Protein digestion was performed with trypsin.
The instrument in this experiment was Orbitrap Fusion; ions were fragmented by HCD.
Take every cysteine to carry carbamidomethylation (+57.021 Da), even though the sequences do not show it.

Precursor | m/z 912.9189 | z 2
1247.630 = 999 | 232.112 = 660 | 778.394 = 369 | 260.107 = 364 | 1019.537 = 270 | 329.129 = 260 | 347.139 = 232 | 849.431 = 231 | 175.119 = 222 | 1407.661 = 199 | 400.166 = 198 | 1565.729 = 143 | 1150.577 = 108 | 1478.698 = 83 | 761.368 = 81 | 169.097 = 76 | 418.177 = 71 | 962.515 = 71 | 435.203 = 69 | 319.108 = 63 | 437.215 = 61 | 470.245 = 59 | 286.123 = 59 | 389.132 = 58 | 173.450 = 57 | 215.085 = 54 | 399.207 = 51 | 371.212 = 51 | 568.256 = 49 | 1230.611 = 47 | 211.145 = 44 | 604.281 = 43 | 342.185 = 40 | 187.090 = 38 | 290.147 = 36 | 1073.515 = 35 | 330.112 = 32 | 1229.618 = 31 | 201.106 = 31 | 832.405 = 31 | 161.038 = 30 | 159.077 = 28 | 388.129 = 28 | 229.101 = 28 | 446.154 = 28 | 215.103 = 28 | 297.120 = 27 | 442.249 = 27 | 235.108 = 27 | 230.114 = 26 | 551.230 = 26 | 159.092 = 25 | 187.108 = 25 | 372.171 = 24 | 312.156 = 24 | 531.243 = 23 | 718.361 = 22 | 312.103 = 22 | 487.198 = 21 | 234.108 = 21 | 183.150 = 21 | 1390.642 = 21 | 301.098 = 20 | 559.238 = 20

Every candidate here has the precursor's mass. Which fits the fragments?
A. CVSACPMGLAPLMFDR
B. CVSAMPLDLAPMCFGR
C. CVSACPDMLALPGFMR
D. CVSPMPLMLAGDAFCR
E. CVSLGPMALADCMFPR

CVSACPMGLAPLMFDR, listed as A. The number of matched b and y ions is 16 for A, 7 for B, 9 for C, 5 for D and 5 for E.

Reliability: confident, 99%
Fragment annotation:
y1: 175.119
y2: 290.147
y3: 437.215
y4: 568.256
y6: 778.394
y7: 849.431
y8: 962.515
y9: 1019.537
y10: 1150.577
y11: 1247.630
y12: 1407.661
y13: 1478.698
y14: 1565.729
b2: 260.107
b3: 347.139
b4: 418.177
y4-NH3: 551.230
y6-NH3: 761.368
y7-NH3: 832.405
y11-H2O: 1229.618
y11-NH3: 1230.611
y12-NH3: 1390.642
b3-H2O: 329.129
b4-H2O: 400.166
a2: 232.112
internal-SA: 159.077
internal-AP: 169.097
internal-PL-CO: 183.150
internal-VS: 187.108
internal-PM-CO: 201.106
internal-PL: 211.145
internal-PM: 229.101
internal-PMG: 286.123
internal-SAC-H2O: 301.098
internal-SAC: 319.108
internal-PLM: 342.185
internal-CPM: 389.132
internal-PMGL: 399.207
internal-CPMG: 446.154
internal-PMGLA: 470.245
internal-PLMFD: 604.281